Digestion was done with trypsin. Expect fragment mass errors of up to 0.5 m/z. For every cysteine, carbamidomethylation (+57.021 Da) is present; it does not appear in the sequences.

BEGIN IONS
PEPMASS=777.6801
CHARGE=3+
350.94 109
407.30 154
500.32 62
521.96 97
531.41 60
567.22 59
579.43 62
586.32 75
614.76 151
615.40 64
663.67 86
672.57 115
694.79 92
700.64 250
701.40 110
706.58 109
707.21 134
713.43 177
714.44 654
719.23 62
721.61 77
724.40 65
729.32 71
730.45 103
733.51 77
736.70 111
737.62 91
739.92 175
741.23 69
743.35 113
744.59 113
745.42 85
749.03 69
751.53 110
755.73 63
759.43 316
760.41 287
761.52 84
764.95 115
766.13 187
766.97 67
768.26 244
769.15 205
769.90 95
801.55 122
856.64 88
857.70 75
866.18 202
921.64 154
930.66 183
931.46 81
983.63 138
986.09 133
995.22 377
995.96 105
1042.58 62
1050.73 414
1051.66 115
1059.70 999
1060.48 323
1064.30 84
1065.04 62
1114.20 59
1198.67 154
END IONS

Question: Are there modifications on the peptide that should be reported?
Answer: None to report.

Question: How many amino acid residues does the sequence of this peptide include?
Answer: The peptide has 20 residues.

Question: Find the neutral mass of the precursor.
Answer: 2330.018 Da [(m/z − 1.00728) × 3].

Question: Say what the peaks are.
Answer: 350.94 is y(6)²⁺, 1042.58 is y(9), 521.96 is y(9)²⁺, 672.57 is y(12)²⁺, 801.55 is y(14)²⁺, 866.18 is y(15)²⁺, 930.66 is y(16)²⁺, 995.22 is y(17)²⁺, 1059.70 is y(18)²⁺, 739.92 is y(19)³⁺, 730.45 is b(6), 694.79 is b(12)²⁺, 1050.73 is b(18)²⁺, 986.09 is y(17)-H2O²⁺, 614.76 is y(11)²⁺ or y(16)-H2O³⁺

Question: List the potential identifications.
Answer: NVEEEEEEDADVQDKRPSGR [99%]

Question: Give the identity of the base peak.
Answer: At m/z 1059.70 the ion is y(18)²⁺, which denotes the last 18 residues (EEEEEEDADVQDKRPSGR), charge 2+.

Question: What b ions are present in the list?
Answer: b6, b12 and b18.

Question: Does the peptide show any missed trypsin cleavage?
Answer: 1 altogether: after K15.